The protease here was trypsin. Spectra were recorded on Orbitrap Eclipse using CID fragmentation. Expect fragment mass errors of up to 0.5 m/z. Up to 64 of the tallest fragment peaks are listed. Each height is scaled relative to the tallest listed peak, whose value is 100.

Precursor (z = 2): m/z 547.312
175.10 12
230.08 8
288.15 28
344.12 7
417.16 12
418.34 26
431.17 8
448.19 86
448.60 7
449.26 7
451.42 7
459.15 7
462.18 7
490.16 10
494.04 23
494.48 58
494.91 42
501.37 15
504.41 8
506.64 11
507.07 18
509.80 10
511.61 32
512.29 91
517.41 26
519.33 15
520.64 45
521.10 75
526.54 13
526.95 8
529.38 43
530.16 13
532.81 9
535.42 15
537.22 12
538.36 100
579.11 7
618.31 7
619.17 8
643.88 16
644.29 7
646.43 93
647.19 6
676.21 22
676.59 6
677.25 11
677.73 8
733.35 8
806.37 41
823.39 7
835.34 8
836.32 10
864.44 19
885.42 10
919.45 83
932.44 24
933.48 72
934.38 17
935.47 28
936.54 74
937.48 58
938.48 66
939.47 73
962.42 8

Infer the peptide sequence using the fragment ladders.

In neutral form, the 2+ precursor at m/z 547.312 has a mass of 1092.609 Da.

The y ladder begins at 19.018 (water plus a proton) and is read from the C-terminus:
y1 175.10: +156.08 = R
y? 448.19: +273.09 = a gap, perhaps C(+57.02) + L/I, or S + W
y? 676.21: +228.02 = a gap, perhaps D + L/I, or E + V, or M + P, or N + N
Mass difference, last y ion to MH+: 417.41 = L/I with the terminal +304.21

Start at 1.007 (a proton) and follow the b series from the N-terminus:
b1 418.34: +417.33 = L/I with the terminal +304.21
b2 517.41: +99.07 = V
b3 646.43: +129.02 = E
b4 733.35: +86.92 = S
b? 919.45: +186.10 = a gap, perhaps W, or A + D, or E + G, or S + V
Subtract the last b ion from the whole peptide (MH+, less water): 156.16 = R

That gives [+304.2071]-LVES[186.10]R; these steps do not settle the rest. Each L may be isoleucine.

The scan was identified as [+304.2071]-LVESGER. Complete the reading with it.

GE accounts for the 186.10 gap (calc. 186.064).
Its calculated mass is 1092.610 Da, and the precursor gives 1092.609.

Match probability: 95%
Identified fragments: y1 at 175.10; y4 at 448.19; y6 at 676.21; b1 at 418.34; b2 at 517.41; b3 at 646.43; b4 at 733.35; b6 at 919.45; y3-NH3 at 344.12; y4-NH3 at 431.17; a3 at 618.31; prec-H2O(2+) at 538.36